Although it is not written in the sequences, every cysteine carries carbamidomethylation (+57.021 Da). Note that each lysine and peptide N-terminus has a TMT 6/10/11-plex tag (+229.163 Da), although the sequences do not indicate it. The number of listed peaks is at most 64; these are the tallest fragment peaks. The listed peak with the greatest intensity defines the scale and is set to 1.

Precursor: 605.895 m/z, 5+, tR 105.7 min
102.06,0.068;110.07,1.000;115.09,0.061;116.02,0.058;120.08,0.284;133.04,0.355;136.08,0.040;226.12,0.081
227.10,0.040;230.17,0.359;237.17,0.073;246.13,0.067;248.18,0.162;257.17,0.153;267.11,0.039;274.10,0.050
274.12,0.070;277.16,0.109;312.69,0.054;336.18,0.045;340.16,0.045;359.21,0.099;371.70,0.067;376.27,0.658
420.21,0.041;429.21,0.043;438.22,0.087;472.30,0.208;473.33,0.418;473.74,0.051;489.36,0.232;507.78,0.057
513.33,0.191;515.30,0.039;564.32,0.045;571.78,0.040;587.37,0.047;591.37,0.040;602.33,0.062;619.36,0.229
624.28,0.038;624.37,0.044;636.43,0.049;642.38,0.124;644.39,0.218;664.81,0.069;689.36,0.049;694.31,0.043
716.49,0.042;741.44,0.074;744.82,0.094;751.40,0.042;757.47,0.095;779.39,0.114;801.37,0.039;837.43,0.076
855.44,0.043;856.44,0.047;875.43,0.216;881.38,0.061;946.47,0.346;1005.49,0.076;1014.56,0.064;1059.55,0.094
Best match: ELFCPEHGECICHICLVEHK - 99%
Elemental formula: C125[13C]8H207N33[15N]2O37S4 | Theoretical neutral mass: 3024.4484 Da | Matched intensity: 61% | Bond coverage: 16 of 19 | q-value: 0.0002 | Source protein: E3 ubiquitin/ISG15 ligase TRIM25 (Trim25, Q61510) | Species: Mus musculus | Precursor neutral mass: 3024.439 Da | Order not shown by the fragments: P5-E6, G8-E9, C15-L16
Annotation:
102.06  Imm-E
110.07  Imm-H
120.08  Imm-F
133.04  Imm-C(cam)
227.10  internal PE
230.17  intact tag
246.13  internal CI-CO
257.17  y2²⁺
267.11  internal EH
274.12  internal CI
312.69  y3-H2O²⁺
359.21  b1
376.27  y1
472.30  b2
507.78  y6²⁺
513.33  y2
564.32  y7²⁺
571.78  b7²⁺
591.37  a3
619.36  b3
624.37  y3-H2O
642.38  y3
664.81  b9²⁺
741.44  y4
744.82  b10²⁺
751.40  a4
779.39  b4
801.37  b11²⁺
881.38  b12²⁺
1005.49  b6
1014.56  y6

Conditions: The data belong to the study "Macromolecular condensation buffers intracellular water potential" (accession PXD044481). Source species: Mus musculus. Sample details: material: primary lung fibroblasts; tmt channels: control, hypoosmotic, hyperosmotic, low temperature, high temperature (duplicates) mixed in one run. Digestion was done with trypsin. Peptides were fragmented with HCD and the spectra were recorded on Q Exactive.